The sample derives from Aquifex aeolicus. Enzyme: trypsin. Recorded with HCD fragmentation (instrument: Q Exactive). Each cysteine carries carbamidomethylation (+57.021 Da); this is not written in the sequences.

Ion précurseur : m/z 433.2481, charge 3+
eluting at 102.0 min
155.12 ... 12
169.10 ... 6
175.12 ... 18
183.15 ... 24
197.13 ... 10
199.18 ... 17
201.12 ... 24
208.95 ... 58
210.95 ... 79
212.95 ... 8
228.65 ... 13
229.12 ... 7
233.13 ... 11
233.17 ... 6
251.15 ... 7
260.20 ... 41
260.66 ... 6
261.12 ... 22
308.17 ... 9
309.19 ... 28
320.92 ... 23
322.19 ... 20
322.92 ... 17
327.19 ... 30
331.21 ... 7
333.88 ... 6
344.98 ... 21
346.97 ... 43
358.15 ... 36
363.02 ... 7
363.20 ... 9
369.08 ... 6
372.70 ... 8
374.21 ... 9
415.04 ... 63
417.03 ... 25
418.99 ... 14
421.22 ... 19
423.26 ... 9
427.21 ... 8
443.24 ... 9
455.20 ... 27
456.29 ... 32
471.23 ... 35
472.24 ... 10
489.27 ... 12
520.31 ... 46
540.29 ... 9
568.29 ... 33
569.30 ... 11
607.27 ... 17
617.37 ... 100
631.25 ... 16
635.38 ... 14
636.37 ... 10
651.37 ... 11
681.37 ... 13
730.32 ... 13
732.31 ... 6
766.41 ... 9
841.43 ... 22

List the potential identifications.
YGHIPIPPYLK
Confidence in the match: 99%

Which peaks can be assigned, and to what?
y2 260.20
y4²⁺ 260.66
int GHI 308.17
y5²⁺ 309.19
int PYL 374.21
y3 423.26
b4 471.23
y4 520.31
a5 540.29
b5 568.29
y5 617.37
b6 681.37

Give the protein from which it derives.
S-adenosylmethionine:tRNA ribosyltransferase-isomerase (queA, O67043), residues 141 to 151.

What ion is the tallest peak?
Peak at m/z 617.37, assigned y5: the last 5 residues (PPYLK), charge 1+.